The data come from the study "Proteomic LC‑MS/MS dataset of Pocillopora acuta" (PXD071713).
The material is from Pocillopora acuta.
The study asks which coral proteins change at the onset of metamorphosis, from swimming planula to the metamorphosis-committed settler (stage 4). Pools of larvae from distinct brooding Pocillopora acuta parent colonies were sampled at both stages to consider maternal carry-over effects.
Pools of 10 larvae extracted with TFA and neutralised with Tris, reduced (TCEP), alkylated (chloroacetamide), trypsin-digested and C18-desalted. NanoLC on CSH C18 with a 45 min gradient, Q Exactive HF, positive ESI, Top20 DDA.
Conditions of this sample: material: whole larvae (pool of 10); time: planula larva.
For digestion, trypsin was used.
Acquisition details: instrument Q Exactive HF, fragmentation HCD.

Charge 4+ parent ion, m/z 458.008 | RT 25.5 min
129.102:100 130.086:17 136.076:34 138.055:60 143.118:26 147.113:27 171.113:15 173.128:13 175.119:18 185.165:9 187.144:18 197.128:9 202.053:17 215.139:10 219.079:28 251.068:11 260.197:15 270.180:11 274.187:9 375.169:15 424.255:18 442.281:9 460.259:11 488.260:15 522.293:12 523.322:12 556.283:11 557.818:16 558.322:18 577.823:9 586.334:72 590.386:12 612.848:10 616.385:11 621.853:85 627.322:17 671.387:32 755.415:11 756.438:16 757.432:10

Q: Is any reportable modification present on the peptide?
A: Yes. Present: oxidation on M2.

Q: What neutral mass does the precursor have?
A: Using (m/z − 1.00728) × 4, the mass is 1828.003 Da.

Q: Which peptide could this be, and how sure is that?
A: AM(ox)VGIVAGGGRIDKPMLK (0.99)

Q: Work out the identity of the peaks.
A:
y1-H2O	129.102
y1-NH3	130.086
GI-CO internal	143.118
y1	147.113
GI internal	171.113
b2	219.079
y2	260.197
VGI internal	270.180
b4	375.169
b5-CH4SO	424.255
b6-CH4SO	523.322
y10 2+	557.818
y10 2+ iso1	558.322
y11-NH3 2+	577.823
y11 2+	586.334
y12-H2O 2+	612.848
y5	616.385
y12 2+	621.853
y13 2+	671.387
y15 2+	756.438

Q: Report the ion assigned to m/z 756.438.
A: Peak at m/z 756.438, assigned y15 2+: the last 15 residues (GIVAGGGRIDKPMLK), charge 2+.

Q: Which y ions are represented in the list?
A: y1, y2, y5, y10, y11, y12, y13 and y15.